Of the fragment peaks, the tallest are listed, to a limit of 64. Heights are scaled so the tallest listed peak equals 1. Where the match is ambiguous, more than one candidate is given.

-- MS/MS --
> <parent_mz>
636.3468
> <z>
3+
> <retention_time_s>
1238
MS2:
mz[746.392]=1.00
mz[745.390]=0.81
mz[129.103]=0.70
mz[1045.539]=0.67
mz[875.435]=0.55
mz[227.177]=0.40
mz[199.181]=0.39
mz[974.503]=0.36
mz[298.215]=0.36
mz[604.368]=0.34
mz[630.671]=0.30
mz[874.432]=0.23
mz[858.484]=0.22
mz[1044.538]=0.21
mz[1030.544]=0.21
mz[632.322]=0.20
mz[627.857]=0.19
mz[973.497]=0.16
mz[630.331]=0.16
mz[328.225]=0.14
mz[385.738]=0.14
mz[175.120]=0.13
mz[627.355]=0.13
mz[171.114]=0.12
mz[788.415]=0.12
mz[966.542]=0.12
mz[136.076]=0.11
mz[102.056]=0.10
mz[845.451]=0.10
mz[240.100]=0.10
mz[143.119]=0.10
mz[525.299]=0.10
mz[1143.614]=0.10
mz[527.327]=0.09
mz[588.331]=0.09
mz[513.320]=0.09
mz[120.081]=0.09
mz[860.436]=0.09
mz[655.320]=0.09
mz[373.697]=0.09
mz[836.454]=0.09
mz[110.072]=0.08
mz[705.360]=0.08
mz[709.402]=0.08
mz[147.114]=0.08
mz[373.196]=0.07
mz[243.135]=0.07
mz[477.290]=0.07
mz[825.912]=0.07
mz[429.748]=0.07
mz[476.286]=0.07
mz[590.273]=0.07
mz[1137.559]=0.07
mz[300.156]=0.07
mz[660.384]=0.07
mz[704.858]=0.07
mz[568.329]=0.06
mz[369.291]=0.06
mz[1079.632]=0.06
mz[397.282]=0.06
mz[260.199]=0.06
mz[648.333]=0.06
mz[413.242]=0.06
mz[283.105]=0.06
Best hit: AFDRLEIYEDRVKPR (prob. 99%)
Chemical formula: C85H135N25O25; Theoretical neutral mass: 1906.0061 Da; Error: +6.5 ppm; Share of listed intensity explained: 31%; Backbone bonds with an ion: 8 of 14; Species: Acididesulfobacillus acetoxydans; Measured neutral mass: 1906.019 Da
Assigned peaks:
imm. E	102.056
imm. F	120.081
imm. Y	136.076
y1	175.120
y5++	328.225
y6++	385.738
y12+++	525.299
y9++	588.331
parent-H2O+++	630.331
parent-NH3+++	630.671
b11++	704.858
b11++ isotope	705.360
y11++	709.402
b12-H2O++	745.390
y13-NH3++	836.454
b7	845.451
y8-H2O	1044.538
y8-NH3	1045.539
b9	1137.559

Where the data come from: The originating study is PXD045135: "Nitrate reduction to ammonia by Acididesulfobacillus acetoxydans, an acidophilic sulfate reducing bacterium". The sample comes from Acididesulfobacillus acetoxydans. Sample conditions: strain: DSM 29876; material: cells; medium: anoxic basal medium with glycerol and yeast extract; time: mid-exponential phase; treatment: nitrate as electron acceptor (20 mM nitrate). Proteins were cut into peptides with trypsin. Run on Orbitrap Exploris 480, fragmented with HCD.